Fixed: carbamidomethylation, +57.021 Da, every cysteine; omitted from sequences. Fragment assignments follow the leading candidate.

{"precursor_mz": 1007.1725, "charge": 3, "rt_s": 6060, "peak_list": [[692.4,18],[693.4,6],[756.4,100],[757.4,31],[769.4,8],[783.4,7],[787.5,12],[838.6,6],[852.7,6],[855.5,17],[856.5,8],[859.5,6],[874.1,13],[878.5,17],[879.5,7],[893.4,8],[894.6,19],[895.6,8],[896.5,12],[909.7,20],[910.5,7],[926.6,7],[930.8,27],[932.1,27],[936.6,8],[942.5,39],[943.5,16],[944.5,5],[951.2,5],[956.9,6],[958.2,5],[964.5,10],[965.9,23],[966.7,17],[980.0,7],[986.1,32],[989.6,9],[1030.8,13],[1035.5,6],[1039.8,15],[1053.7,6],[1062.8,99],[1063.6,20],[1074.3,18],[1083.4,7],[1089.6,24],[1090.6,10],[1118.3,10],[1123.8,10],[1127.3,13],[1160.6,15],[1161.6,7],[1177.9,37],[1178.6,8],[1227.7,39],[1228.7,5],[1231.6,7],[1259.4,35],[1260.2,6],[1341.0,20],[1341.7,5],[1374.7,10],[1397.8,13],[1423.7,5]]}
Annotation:
ion	m/z
y6	756.4
y7 +V	855.5
y8 +S	942.5
y9 +F	1089.6
y10 +A	1160.6
y11 +A	1231.6
y20 2+	1062.8
y21 2+ +E	1127.3
y22 2+ +T	1177.9
y23 2+ +Y	1259.4
y24 2+ +Y	1341.0
y25 3+ +L	932.1
b7	896.5
b15 2+	859.5
b17 2+ +AA	930.8
b18 2+ +A	965.9
b19 2+ +F	1039.8
b7-H2O	878.5
b20-H2O 2+	1074.3
b21-H2O 2+	1123.8
y6 iso1	757.4
y7 iso1	856.5
b7-H2O iso1	879.5
y8 iso1	943.5
y9 iso1	1090.6
y10 iso1	1161.6
Rank 1: IILYYTEPGSHVSQEAAAFSVPVM[Oxidation]THR
Confidence: 0.99
Also possible: none close
Formula: C136H207N35O41S
Monoisotopic mass: 3018.4909 Da
Precursor mass error: +1.6 ppm
Cleavages seen: 13 of 26
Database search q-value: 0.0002
From protein: Collagen alpha-1(XV) chain (COL15A1, P39059)
Organism: Homo sapiens
Neutral mass: 3018.496 Da
Stretches of unproven order: P8-E15, P22-R27

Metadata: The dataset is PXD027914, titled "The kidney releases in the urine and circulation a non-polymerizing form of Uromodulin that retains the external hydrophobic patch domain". Organism: Homo sapiens. Sample conditions: method: Orbitrap Fusion Lumos, trypsin digest, CID. Proteolysis: trypsin. Fragmentation by CID. Fragment tolerance: 0.5 m/z.